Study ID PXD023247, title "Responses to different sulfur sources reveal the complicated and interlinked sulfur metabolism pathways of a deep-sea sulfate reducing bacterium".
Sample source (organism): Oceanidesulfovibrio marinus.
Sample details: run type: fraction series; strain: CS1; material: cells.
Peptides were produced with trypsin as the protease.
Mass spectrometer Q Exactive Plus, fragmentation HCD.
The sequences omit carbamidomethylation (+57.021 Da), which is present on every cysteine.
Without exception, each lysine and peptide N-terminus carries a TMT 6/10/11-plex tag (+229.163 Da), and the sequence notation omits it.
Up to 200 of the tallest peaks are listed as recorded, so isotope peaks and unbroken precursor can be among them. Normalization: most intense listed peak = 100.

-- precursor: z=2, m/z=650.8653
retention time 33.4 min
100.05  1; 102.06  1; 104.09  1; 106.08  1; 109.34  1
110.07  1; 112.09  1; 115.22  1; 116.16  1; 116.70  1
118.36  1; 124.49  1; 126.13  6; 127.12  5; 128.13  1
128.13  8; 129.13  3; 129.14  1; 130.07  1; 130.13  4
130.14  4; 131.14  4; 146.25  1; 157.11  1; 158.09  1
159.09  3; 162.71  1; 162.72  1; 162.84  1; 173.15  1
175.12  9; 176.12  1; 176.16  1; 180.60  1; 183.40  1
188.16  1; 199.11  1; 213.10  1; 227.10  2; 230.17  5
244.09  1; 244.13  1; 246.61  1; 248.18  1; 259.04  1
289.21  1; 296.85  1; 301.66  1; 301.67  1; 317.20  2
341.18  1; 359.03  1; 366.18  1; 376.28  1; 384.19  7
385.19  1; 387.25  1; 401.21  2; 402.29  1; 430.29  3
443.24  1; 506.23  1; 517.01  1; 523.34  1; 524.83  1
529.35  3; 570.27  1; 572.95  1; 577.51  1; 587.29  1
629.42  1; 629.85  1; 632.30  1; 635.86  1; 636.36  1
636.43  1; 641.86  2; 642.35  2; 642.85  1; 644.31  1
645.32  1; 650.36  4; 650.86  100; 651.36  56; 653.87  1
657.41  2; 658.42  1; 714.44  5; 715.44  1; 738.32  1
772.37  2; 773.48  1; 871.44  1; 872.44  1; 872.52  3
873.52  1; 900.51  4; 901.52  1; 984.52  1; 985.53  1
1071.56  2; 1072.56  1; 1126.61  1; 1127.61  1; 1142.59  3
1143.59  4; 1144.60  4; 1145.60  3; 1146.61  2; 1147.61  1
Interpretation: SLVQGWPER, 0.99
Monoisotopic mass: 1299.7138 Da
Precursor error: +1.7 ppm
Explained intensity: 86%
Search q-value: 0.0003
Source protein: Leucine--tRNA ligase (leuS, A0ABX6NDF9)
Position in protein: 208-216
Peaks accounted for: imm. E at 102.06, imm. R-NH3 at 112.09, reporter at 126.13, reporter at 127.12, reporter at 128.13, reporter at 128.13, reporter at 129.13, reporter at 129.14, reporter at 130.13, reporter at 130.14, reporter at 131.14, y1-H2O+ at 157.11, y1-NH3+ at 158.09, imm. W at 159.09, y1+ at 175.12, y1+ isotope at 176.12, int. PE-CO at 199.11, int. PE at 227.10, intact tag at 230.17, a1+ at 289.21, b1+ at 317.20, y3-NH3+ at 384.19, y3-NH3+ isotope at 385.19, y3+ at 401.21, a2+ at 402.29, b2+ at 430.29, b3+ at 529.35, y4-NH3+ at 570.27, y4+ at 587.29, a4+ at 629.42, parent-H2O++ at 641.86, parent-NH3++ at 642.35, parent-NH3++ isotope at 642.85, y5+ at 644.31, y5+ isotope at 645.32, parent++ at 650.86, parent++ isotope at 651.36, b4+ at 657.41, b4+ isotope at 658.42, b5+ at 714.44, b5+ isotope at 715.44, y6+ at 772.37, y7+ at 871.44, y7+ isotope at 872.44, a6+ at 872.52, a6+ isotope at 873.52, b6+ at 900.51, b6+ isotope at 901.52, y8+ at 984.52, y8+ isotope at 985.53, b8+ at 1126.61, b8+ isotope at 1127.61